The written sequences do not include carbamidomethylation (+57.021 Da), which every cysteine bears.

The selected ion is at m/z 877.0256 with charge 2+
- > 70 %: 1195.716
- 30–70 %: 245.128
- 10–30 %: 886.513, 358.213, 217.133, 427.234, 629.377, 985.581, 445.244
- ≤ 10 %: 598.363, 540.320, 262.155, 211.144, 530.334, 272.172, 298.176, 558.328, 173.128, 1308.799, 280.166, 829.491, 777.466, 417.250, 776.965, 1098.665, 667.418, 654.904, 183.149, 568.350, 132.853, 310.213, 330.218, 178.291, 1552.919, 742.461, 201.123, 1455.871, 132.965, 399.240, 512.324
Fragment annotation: y(2) (272.17) | y(5) (629.38) | y(6) (742.46) | y(7) (829.49) | y(8) (886.51) | y(9) (985.58) | y(10) (1098.67) | y(11) (1195.72) | y(11)²⁺ (598.36) | y(12) (1308.80) | y(12)²⁺ (654.90) | y(13) (1455.87) | y(14) (1552.92) | y(14)²⁺ (776.97) | b(2) (201.12) | b(3) (298.18) | b(4) (445.24) | b(5) (558.33) | b(3)-H2O (280.17) | b(4)-H2O (427.23) | b(5)-H2O (540.32) | a(2) (173.13) | a(4) (417.25) | a(5) (530.33) | internal LP-CO (183.15) | internal LP (211.14) | internal PF-CO (217.13) | internal PF (245.13) | internal PLV (310.21) | internal LPF (358.21) | internal PFLPL (568.35) | internal PFLPLV (667.42) | y(14)²⁺ iso1 (777.47)
ID: SLPFLPLVGSLPFLPR
Confidence: 0.99
PTMs: none | Molecular formula: C87H137N19O19 | Calculated mass: 1752.0338 Da | Bonds covered: 11 of 15 | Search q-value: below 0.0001 | Source protein: Steroid 17-alpha-hydroxylase/17,20 lyase (Cyp17a1, P27786) | Protein positions: 30-45 | Order not fixed by the main ion series: S1-L2, P12-L14, P15-R16

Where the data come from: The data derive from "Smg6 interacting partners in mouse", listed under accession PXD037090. The biological material was derived from Mus musculus. Sample details: material: chromatoid body from testis; genotype: Smg6 germ-cell conditional knockout (Ngn3-Cre); extract: DDX4 immunoprecipitation (chromatoid body isolation). Proteolysis: trypsin. Mass spectrometer: LTQ Orbitrap Elite. Fragmentation method: HCD.